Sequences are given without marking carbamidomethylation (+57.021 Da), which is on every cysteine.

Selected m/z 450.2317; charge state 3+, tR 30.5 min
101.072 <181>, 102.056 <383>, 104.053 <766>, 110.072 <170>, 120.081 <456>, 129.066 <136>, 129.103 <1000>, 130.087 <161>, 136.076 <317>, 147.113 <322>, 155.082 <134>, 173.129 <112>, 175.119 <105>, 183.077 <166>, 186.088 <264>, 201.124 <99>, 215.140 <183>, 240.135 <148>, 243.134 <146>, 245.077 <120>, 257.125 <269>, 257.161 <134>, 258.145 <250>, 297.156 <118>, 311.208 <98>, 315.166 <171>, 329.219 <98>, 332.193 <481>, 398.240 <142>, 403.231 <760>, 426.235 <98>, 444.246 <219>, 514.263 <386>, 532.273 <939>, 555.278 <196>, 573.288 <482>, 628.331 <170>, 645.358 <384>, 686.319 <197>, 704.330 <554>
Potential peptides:
#1 KSIDEMIEAGQK, 0.99
PTMs: none | Theoretical neutral mass: 1347.6704 Da | Precursor mass error: +2.1 ppm | Share of listed intensity explained: 85% | Bond coverage: 8 of 11 | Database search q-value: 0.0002 | Neutral mass: 1347.673 Da
Fragment annotation: Q immonium = 101.072; E immonium = 102.056; M immonium = 104.053; AG internal = 129.066; y1-H2O = 129.103; y1-NH3 = 130.087; y1 = 147.113; SI-CO internal = 173.129; GQ internal = 186.088; SI internal = 201.124; IE-CO internal = 215.140; IE internal = 243.134; DE internal = 245.077; AGQ internal = 257.125; y2-H2O = 257.161; y2-NH3 = 258.145; b3-H2O = 311.208; y3-NH3 = 315.166; b3 = 329.219; y3 = 332.193; y4 = 403.231; b4-H2O = 426.235; b4 = 444.246; y5-H2O = 514.263; y5 = 532.273; b5-H2O = 555.278; b5 = 573.288; y6-NH3 = 628.331; y6 = 645.358; b6-H2O = 686.319; b6 = 704.330

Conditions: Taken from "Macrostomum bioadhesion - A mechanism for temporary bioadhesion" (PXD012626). Material from Macrostomum lignano was analysed. The sample: strain: DV1; material: tail tissue; extract: deglycosylated. The digest was prepared with Lys-N. Instrument: Q Exactive; fragmentation: HCD.